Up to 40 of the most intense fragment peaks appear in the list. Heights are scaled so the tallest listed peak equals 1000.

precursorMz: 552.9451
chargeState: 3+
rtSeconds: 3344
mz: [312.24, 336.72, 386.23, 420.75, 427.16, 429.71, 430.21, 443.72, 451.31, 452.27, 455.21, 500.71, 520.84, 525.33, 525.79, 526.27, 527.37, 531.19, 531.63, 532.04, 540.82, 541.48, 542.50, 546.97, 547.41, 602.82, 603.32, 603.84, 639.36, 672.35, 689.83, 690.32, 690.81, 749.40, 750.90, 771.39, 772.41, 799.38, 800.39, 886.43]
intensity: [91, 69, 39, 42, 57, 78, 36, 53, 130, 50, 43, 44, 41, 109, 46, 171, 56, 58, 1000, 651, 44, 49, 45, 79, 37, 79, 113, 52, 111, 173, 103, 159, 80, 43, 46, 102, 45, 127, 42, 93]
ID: [+304.2071]-GYM[+15.9949]VSC[+57.0215]LVDHR
Match confidence: high
Elemental formula: C64[13C]7H114N18[15N]2O21S2; Calculated mass: 1655.8084 Da; Matched intensity: 31%; Backbone bonds with an ion: 8 of 10; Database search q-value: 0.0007; Neutral mass: 1655.813 Da
Ion assignments:
mz,ion
312.24,y2+
420.75,b5-H2O++
427.16,y3+
429.71,b5++
443.72,y7++
500.71,b6-H2O++
525.33,b2+
526.27,y4+
527.37,y4+ isotope
639.36,y5+
672.35,b3+
771.39,b4+
772.41,b4+ isotope
799.38,y6+
800.39,y6+ isotope
886.43,y7+

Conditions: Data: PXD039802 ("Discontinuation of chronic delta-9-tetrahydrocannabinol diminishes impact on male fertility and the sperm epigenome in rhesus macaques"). The biological material was derived from Macaca mulatta. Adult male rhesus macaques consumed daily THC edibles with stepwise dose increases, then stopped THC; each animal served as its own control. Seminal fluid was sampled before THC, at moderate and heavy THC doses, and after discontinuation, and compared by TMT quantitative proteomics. Seminal fluid proteins digested on S-Trap micro with trypsin, labelled with TMTpro 18-plex in two plexes with pooled references; 2D reversed-phase fractionation (20 fractions), 140-min LC, Orbitrap Fusion SPS-MS3. Experimental condition: run type: fraction series; material: seminal fluid; mixed conditions: pre-THC, moderate THC, heavy THC and post-discontinuation samples plus pooled reference. Peptides were generated by digestion with trypsin. Spectra from Orbitrap Fusion. Fragment m/z values are accurate only to about 0.5.